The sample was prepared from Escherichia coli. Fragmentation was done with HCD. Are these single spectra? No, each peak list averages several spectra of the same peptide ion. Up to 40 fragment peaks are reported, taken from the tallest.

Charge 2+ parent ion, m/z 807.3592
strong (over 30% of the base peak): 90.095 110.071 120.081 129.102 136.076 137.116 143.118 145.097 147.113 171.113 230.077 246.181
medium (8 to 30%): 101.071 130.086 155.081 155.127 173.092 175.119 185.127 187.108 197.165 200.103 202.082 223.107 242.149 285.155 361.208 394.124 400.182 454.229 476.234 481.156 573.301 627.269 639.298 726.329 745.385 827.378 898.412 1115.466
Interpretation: GLNDVNCATSYDDVK
Certainty: 99%
PTMs: none
Chemical formula: C66H104N18O27S
Monoisotopic mass: 1612.7039 Da
Explained intensity: 63%
Backbone bonds with an ion: 12 of 14
Protein match: Respiratory nitrate reductase 1 alpha chain (narG, P09152)
Organism: Escherichia coli
Order not shown by the fragments: G1-L2, N6-C7
Peak annotations: 129.102 -> y1-H2O, 130.086 -> y1-NH3, 136.076 -> imm Y, 143.118 -> a2, 145.097 -> int AT-CO, 147.113 -> y1, 155.081 -> int AT-H2O, 171.113 -> b2, 173.092 -> int AT, 202.082 -> int ND-CO, 230.077 -> int ND, 246.181 -> y2, 285.155 -> b3, 361.208 -> y3, 394.124 -> int YDD, 400.182 -> b4, 476.234 -> y4, 481.156 -> int SYDD, 639.298 -> y5, 726.329 -> y6, 827.378 -> y7, 898.412 -> y8, 1115.466 -> y10